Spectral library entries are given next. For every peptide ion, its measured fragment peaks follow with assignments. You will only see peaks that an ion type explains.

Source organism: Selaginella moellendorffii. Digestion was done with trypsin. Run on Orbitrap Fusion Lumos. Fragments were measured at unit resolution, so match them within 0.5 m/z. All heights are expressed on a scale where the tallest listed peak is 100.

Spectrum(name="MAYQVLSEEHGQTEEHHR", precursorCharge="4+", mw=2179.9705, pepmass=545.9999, peaks={530.54: (20, "y13+++"), 563.55: (13, "y14+++"), 606.17: (10, "y15+++"), 660.72: (100, "y16+++"), 684.42: (49, "y17+++"), 738.64: (13, "y12++"), 795.27: (13, "y13++"), 844.77: (17, "y14++")})
Confidence: 0.99

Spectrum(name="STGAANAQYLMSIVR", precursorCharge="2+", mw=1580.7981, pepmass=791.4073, peaks={474.54: (14, "y4"), 605.57: (11, "y5"), 684.47: (8, "b8-NH3"), 688.54: (7, "y13-H2O++"), 718.66: (25, "y6"), 719.73: (7, "y6 isotope"), 748.18: (9, "y14++"), 782.84: (100, "prec-H2O++"), 881.72: (17, "y7"), 882.80: (11, "y7 isotope"), 1009.84: (16, "y8"), 1080.84: (8, "y9"), 1194.90: (12, "y10"), 1195.90: (13, "b12"), 1265.84: (7, "y11")})
Confidence: 0.99

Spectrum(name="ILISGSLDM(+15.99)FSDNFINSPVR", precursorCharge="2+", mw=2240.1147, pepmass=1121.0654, peaks={371.45: (18, "y3"), 458.34: (29, "y4"), 572.48: (63, "y5"), 573.54: (16, "y5 isotope"), 685.54: (61, "y6"), 686.62: (21, "y6 isotope"), 799.66: (15, "b8"), 832.69: (27, "y7"), 833.66: (18, "y7 isotope"), 946.70: (63, "y8 or b9"), 951.87: (67, "y17++"), 1008.32: (91, "y18++"), 1061.62: (38, "y9"), 1062.82: (23, "y9 isotope"), 1093.83: (35, "b10"), 1094.91: (23, "b10 isotope"), 1148.83: (100, "y10"), 1149.86: (51, "y10 isotope"), 1295.85: (83, "y11"), 1296.92: (65, "y11 isotope"), 1409.94: (19, "b13"), 1443.00: (32, "y12"), 1443.93: (30, "y12 isotope"), 1557.04: (35, "b14"), 1557.98: (93, "y13"), 1558.98: (67, "y13 isotope"), 1653.10: (16, "b15-NH3 or y14-H2O"), 1670.10: (27, "b15"), 1671.06: (38, "y14"), 1672.12: (26, "y14 isotope"), 1784.23: (19, "b16"), 1785.20: (24, "b16 isotope"), 1815.19: (22, "y16"), 1871.20: (17, "b17"), 1872.22: (18, "b17 isotope"), 1968.23: (83, "b18")})
Confidence: 0.99